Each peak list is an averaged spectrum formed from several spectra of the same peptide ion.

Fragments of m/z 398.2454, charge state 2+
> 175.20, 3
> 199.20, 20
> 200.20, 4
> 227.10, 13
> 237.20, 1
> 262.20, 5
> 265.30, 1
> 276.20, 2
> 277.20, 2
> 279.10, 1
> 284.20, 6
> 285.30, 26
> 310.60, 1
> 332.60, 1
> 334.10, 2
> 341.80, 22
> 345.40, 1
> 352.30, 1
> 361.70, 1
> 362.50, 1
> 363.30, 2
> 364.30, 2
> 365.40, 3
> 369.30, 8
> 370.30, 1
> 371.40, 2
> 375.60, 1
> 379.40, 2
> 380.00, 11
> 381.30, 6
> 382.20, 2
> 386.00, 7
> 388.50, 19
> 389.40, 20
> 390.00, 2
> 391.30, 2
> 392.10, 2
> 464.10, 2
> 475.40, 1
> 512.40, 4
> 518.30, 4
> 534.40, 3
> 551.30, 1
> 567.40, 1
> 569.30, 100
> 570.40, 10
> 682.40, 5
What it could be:
1) ILGIHSR - 65%
2) other - 35%
Peak annotations: 175.20 is y1; 199.20 is a2; 227.10 is b2; 262.20 is y2; 284.20 is b3; 285.30 is y5²⁺; 341.80 is y6²⁺; 369.30 is a4; 379.40 is b4-H2O; 381.30 is y3-H2O; 389.40 is parent-H2O²⁺; 512.40 is y4; 534.40 is b5; 569.30 is y5; 570.40 is y5 iso1; 682.40 is y6

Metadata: Origin (species): Schizosaccharomyces pombe. The peptide ions were fragmented by CID. Expect fragment mass errors of up to 0.5 m/z.